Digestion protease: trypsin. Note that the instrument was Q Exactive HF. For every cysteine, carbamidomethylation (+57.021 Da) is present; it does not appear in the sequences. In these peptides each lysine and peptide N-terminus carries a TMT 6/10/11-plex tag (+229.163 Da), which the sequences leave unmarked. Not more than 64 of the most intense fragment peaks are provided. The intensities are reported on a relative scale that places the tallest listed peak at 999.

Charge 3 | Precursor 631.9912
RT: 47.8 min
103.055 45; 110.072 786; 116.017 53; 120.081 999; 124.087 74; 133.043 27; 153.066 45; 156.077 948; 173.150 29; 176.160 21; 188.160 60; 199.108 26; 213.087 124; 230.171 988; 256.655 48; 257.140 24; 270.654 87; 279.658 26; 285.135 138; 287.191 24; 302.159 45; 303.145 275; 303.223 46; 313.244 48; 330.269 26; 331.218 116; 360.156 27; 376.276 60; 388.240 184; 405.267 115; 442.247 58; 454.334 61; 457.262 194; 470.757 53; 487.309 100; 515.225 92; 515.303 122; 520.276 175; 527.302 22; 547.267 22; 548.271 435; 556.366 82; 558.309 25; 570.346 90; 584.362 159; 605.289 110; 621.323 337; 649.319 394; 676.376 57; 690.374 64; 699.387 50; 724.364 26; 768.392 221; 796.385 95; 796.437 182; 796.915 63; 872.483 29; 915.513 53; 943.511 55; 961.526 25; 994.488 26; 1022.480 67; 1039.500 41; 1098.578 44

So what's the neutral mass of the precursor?
With 1.00728 as the proton mass, (m/z − 1.00728) × 3 = 1892.952 Da.

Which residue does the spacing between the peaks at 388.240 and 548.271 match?
The gap equals 160.031 and corresponds to cysteine (C) with carbamidomethylation, which has a residue mass of 160.031.

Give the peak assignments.
110.072 [H immonium] | 120.081 [F immonium] | 133.043 [C(cam) immonium] | 156.077 [y1] | 213.087 [internal-PD] | 230.171 [tag ion] | 285.135 [y2-H2O] | 303.145 [y2] | 303.223 [a1] | 331.218 [b1] | 360.156 [internal-PDF] | 388.240 [b2] | 487.309 [internal-EK] | 515.225 [y4] | 520.276 [a3] | 548.271 [b3] | 570.346 [internal-KPD] | 584.362 [internal-PEK] | 621.323 [a4] | 649.319 [b4] | 690.374 [b8++] | 699.387 [internal-EKPD] | 768.392 [a5] | 796.385 [b5] | 796.437 [internal-PEKPD] | 872.483 [y5] | 943.511 [internal-PEKPDF] | 994.488 [a7] | 1022.480 [b7] | 1098.578 [y7]

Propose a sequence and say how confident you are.
TGCTFPEKPDFH
Probability: 0.99

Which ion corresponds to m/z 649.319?
m/z 649.319 is labelled b4, which refers to the first 4 residues (TGCT), charge 1+.

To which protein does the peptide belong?
Adenosine kinase (Adk, P55264), residues 350 to 361.

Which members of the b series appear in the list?
b1, b2, b3, b4, b5, b7 and b8.